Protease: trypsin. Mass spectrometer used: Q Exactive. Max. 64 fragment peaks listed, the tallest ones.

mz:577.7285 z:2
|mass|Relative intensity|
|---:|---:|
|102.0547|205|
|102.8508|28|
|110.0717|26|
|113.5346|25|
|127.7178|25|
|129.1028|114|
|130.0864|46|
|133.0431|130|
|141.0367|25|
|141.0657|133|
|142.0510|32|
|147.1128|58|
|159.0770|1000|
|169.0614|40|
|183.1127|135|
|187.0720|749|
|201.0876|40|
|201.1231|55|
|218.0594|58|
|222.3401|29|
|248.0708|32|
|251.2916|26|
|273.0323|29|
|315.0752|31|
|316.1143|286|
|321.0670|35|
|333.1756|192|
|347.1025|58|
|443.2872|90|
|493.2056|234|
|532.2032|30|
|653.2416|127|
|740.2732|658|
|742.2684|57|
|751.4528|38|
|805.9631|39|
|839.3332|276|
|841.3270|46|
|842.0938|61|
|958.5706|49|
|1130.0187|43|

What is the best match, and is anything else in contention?
1. DAEVSC[+57.0215]C[+57.0215]GEK (99%)

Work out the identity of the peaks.
147.1128 [y(1) +K], 333.1756 [y(3) +GE], 493.2056 [y(4) +C[+57.0215]], 653.2416 [y(5) +C[+57.0215]], 740.2732 [y(6) +S], 839.3332 [y(7) +V], 187.0720 [b(2) +DA], 316.1143 [b(3) +E], 129.1028 [y(1)-18], 130.0864 [y(1)-17], 169.0614 [b(2)-18], 159.0770 [a(2)], 201.0876 [internal AE], 218.0594 [internal C[+57.0215]G], 248.0708 [internal SC[+57.0215]], 321.0670 [internal C[+57.0215]C[+57.0215]], 347.1025 [internal C[+57.0215]GE], 102.0547 [E immonium], 133.0431 [C(cam) immonium]

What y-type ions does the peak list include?
y1, y3, y4, y5, y6 and y7.

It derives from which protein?
Desulfoferrodoxin (dfx, A0A0B7GX85, Treponema phagedenis), residues 25 to 34.

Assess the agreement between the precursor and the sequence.
m/z calculated: 577.7263. Resulting error: +3.9 ppm.

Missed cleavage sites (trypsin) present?
The peptide contains none.